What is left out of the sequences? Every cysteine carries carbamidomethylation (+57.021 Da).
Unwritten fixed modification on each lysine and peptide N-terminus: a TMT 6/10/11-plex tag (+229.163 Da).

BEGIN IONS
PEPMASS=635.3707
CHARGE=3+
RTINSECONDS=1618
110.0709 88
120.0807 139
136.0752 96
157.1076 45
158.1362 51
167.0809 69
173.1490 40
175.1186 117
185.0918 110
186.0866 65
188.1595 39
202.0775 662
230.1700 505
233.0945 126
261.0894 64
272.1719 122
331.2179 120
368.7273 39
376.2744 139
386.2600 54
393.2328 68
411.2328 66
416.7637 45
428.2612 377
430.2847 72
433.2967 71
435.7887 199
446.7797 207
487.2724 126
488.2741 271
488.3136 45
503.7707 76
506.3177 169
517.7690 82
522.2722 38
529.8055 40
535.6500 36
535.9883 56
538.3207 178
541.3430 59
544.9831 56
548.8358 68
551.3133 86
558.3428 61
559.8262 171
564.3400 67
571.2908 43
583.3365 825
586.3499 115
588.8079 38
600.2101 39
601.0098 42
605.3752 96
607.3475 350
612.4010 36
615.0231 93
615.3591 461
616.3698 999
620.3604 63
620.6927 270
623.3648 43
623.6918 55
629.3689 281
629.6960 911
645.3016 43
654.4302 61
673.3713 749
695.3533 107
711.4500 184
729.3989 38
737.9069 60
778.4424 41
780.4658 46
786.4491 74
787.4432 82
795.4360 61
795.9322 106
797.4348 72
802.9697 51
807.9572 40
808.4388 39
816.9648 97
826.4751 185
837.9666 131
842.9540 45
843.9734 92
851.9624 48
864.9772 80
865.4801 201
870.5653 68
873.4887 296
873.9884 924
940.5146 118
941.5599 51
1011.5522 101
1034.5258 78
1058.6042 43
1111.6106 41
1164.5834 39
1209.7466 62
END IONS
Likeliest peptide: TVQDIPEAAVKPR with a sodium ion in place of a proton (+21.982 Da); the site is not settled [0.90]
Fragment assignments: {"y1": 175.1186, "y2": 272.1719, "y6": 870.5653, "y6++": 435.7887, "y8++": 548.8358, "y9": 1209.7466, "y9++": 605.3752, "y11++": 737.9069, "y12++": 787.4432, "b1": 331.2179, "b2": 430.2847, "b3": 558.3428, "b4": 695.3533, "b5": 808.4388, "b7": 1034.5258, "b11++": 816.9648, "b12++": 865.4801, "y1-H2O": 157.1076, "y3-NH3": 612.4010, "y11-NH3++": 729.3989, "y12-H2O++": 778.4424, "b11-H2O++": 807.9572, "precursor-H2O+++": 629.3689, "precursor-NH3+++": 629.6960, "whole tag": 230.1700}

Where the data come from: The sample was taken from Chryseobacterium sp. P567. Sample conditions: strain: WX1; material: cells; time: 24 h; medium: doxycycline degradation medium. Digested with trypsin. The instrument in this experiment was Orbitrap Exploris 480; ions were fragmented by HCD.